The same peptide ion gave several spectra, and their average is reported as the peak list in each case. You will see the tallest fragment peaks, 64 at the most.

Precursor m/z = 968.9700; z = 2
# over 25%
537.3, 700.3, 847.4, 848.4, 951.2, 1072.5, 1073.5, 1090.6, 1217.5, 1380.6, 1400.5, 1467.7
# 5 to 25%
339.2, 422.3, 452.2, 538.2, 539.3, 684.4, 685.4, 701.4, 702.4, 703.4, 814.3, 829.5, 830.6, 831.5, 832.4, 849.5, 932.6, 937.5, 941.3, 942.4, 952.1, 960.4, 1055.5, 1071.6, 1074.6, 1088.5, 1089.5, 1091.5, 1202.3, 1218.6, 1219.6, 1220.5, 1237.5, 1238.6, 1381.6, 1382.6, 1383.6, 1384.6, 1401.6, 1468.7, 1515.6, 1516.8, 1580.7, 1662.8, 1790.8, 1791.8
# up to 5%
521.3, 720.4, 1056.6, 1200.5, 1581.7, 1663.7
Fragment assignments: b3-H2O = 339.2 | y3 = 422.3 | b4-H2O = 452.2 | y4 = 537.3 | y4 M+1 = 538.2 | y5 = 700.3 | y5 M+1 = 701.4 | b6 = 720.4 | y6-H2O = 829.5 | b7-H2O = 831.5 | y6 = 847.4 | y6 M+1 = 848.4 | y7-H2O = 942.4 | y8-NH3 = 1071.6 | b9-H2O = 1072.5 | y8 = 1088.5 | y8 M+1 = 1089.5 | b9 = 1090.6 | b9 M+1 = 1091.5 | y9-NH3 = 1200.5 | y9 = 1217.5 | y9 M+1 = 1218.6 | b10-NH3 = 1220.5 | b10 = 1237.5 | b10 M+1 = 1238.6 | y10 = 1380.6 | y10 M+1 = 1381.6 | b11 = 1400.5 | b11 M+1 = 1401.6 | y11 = 1467.7 | y11 M+1 = 1468.7 | b12 = 1515.6 | y12 = 1580.7 | y12 M+1 = 1581.7 | b13 = 1662.8 | b13 M+1 = 1663.7 | b14 = 1790.8 | b14 M+1 = 1791.8
Leading candidate: ELNLSYEQIFYDFQK
Assignment confidence: 0.99
Not ruled out: n/a
Modifications: none
Chemical formula: C91H129N19O28
Matched intensity: 75%
Bonds covered: 11 of 14
Source protein: Glutathione S-transferase 2 (gst2, O59827)
Organism: Schizosaccharomyces pombe

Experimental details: Sample: Schizosaccharomyces pombe. Method used for fragmentation: CID. Fragment m/z values are accurate only to about 0.5.